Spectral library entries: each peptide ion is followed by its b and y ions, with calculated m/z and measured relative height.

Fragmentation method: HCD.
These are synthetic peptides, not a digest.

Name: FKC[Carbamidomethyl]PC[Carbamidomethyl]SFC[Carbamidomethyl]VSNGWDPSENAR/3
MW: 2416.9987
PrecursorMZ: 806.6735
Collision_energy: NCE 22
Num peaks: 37
175.12 3 y1
276.17 12 b2
337.17 42 y6^2+
360.20 5 y3
394.68 10 y7^2+
436.20 12 b3
487.72 4 y8^2+
489.24 2 y4
516.23 4 y9^2+
544.21 5 b8^2+
573.25 5 y10^2+
576.27 6 y5
593.75 5 b9^2+
616.77 7 y11^2+
637.26 5 b10^2+
666.30 4 y12^2+
673.33 100 y6
693.28 6 b5
694.28 10 b11^2+
722.79 13 b12^2+
746.32 6 y13^2+
780.32 3 b6
788.35 67 y7
815.83 14 b13^2+
819.85 3 y14^2+
873.35 31 b14^2+
927.39 9 b7
974.43 15 y8
991.91 4 y17^2+
1031.45 22 y9
1071.92 6 y18^2+
1087.42 7 b8
1145.50 10 y10
1186.48 9 b9
1232.53 16 y11
1273.52 5 b10
1444.58 3 b12

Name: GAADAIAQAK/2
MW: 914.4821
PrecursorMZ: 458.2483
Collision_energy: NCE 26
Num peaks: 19
129.07 69 b2
147.11 6 y1
200.10 38 b3
218.15 16 y2
265.67 1 y5^2+
301.19 4 y6^2+
315.13 26 b4
346.21 13 y3
358.70 2 y7^2+
386.17 21 b5
394.22 7 y8^2+
417.25 91 y4
429.74 1 y9^2+
499.25 8 b6
530.33 73 y5
570.29 6 b7
601.37 85 y6
716.39 100 y7
787.43 71 y8

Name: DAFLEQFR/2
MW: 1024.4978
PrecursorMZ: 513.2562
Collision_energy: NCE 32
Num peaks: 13
175.12 11 y1
187.07 27 b2
322.19 9 y2
334.14 23 b3
346.69 2 y5^2+
420.22 3 y6^2+
447.22 1 b4
450.25 27 y3
576.27 1 b5
579.29 100 y4
692.37 92 y5
839.44 36 y6
910.48 1 y7

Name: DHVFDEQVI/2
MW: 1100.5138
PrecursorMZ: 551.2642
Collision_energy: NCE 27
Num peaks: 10
132.10 33 y1
231.17 15 y2
253.09 10 b2
352.16 10 b3
372.15 8 b6^2+
499.23 6 b4
614.26 18 b5
743.30 28 b6
871.36 100 b7
970.43 21 b8

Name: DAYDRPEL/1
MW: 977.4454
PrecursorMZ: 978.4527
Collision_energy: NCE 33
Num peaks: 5
358.20 48 y3
514.30 64 y4
621.26 63 b5
847.36 22 b7
863.43 100 y7

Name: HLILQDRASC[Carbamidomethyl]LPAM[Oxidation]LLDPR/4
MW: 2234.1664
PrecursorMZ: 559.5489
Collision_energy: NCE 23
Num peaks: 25
250.65 3 y4^2+
272.17 100 y2
307.19 5 y5^2+
380.70 9 y6^2+
387.20 13 y3
436.57 6 b11^3+
464.75 10 y8^2+
468.92 15 b12^3+
492.60 14 b13^3+
500.28 29 y4
541.61 54 b14^3+
579.30 10 b15^3+
597.81 28 b10^2+
613.37 39 y5
617.00 4 b16^3+
654.35 57 b11^2+
655.34 23 b17^3+
702.87 5 b12^2+
738.39 46 b13^2+
760.40 13 y6
811.91 38 b14^2+
831.44 5 y7
868.45 8 b15^2+
928.49 4 y8
1307.69 2 b11

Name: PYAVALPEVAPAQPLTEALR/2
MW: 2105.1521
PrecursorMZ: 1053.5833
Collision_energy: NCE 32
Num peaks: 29
175.12 3 y1
261.12 30 b2
288.20 1 y2
332.16 76 b3
359.24 5 y3
431.23 36 b4
488.28 5 y4
502.27 67 b5
548.31 1 y10^2+
583.83 1 y11^2+
589.33 2 y5
615.35 22 b6
712.40 1 b7
746.41 1 y14^2+
799.47 8 y7
841.45 1 b8
927.53 2 y8
940.51 1 b9
998.56 1 y9
1011.55 1 b10
1095.62 26 y10
1166.65 16 y11
1265.72 7 y12
1394.76 3 y13
1491.82 100 y14
1604.90 8 y15
1675.94 8 y16
1775.01 1 y17
1846.04 1 y18

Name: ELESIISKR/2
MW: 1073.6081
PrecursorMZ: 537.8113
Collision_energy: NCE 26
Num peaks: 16
175.12 13 y1
243.13 37 b2
303.21 5 y2
308.71 2 y5^2+
352.23 18 y6^2+
372.18 15 b3
390.25 44 y3
416.75 45 y7^2+
459.21 9 b4
473.29 32 y8^2+
503.33 84 y4
572.29 7 b5
616.41 30 y5
685.38 2 b6
703.45 81 y6
832.49 100 y7

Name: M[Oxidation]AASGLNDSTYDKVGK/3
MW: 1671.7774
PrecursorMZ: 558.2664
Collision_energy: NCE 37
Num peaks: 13
147.11 100 y1
204.13 49 y2
219.08 50 b2
290.12 23 b3
303.20 11 y3
355.20 16 y6^2+
431.30 28 y4
546.32 35 y5
709.39 40 y6
810.44 26 y7
897.47 18 y8
1012.49 16 y9
1126.54 17 y10

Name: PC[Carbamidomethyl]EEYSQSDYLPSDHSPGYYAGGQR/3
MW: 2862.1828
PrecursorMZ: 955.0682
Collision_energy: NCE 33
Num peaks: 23
175.12 11 y1
258.09 41 b2
387.13 32 b3
417.22 5 y4
488.26 6 y5
516.18 29 b4
596.78 5 y11^2+
651.32 9 y6
679.24 13 b5
746.33 40 y14^2+
766.27 6 b6
802.88 7 y15^2+
814.38 5 y7
871.41 9 y8
894.33 5 b7
968.46 100 y9
985.44 6 y18^2+
1055.49 25 y10
1096.39 11 b9
1192.55 28 y11
1307.58 6 y12
1372.54 5 b11
1491.66 50 y14

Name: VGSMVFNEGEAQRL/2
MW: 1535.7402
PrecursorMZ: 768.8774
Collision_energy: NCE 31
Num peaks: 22
132.10 1 y1
157.10 7 b2
244.13 28 b3
288.20 10 y2
375.17 36 b4
416.26 6 y3
474.24 9 b5
487.30 18 y4
532.26 1 y9^2+
581.80 1 y10^2+
616.34 6 y5
621.31 3 b6
673.36 45 y6
703.33 2 b13^2+
802.41 24 y7
864.39 2 b8
916.45 51 y8
1063.52 100 y9
1162.59 30 y10
1293.63 5 y11
1380.66 2 y12
1437.68 3 y13

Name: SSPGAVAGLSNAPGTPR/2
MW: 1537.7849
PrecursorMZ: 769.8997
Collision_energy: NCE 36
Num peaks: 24
175.07 2 b2
175.12 4 y1
272.17 14 y2
329.15 3 b4
373.22 1 y3
400.18 7 b5
430.24 2 y4
499.25 3 b6
527.29 37 y5
570.29 1 b7
598.33 12 y6
627.31 1 b8
682.87 6 y15^2+
712.37 13 y7
740.39 1 b9
799.41 43 y8
912.49 16 y9
969.51 76 y10
1012.51 1 b12
1040.55 100 y11
1139.62 33 y12
1210.65 8 y13
1267.68 13 y14
1364.73 4 y15

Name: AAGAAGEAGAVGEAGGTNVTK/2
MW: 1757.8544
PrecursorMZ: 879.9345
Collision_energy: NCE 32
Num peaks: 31
143.08 8 b2
147.11 5 y1
200.10 53 b3
248.16 16 y2
271.14 56 b4
342.18 20 b5
347.23 6 y3
399.20 12 b6
461.27 13 y4
516.77 1 y11^2+
528.24 24 b7
562.32 10 y5
599.28 11 b8
619.34 14 y6
656.30 12 b9
676.36 36 y7
727.34 13 b10
747.40 39 y8
826.41 5 b11
844.42 1 y20^2+
876.44 11 y9
933.46 100 y10
1012.47 1 b13
1032.53 52 y11
1103.57 21 y12
1160.59 69 y13
1231.63 56 y14
1360.67 11 y15
1417.69 38 y16
1488.73 16 y17
1616.79 2 y19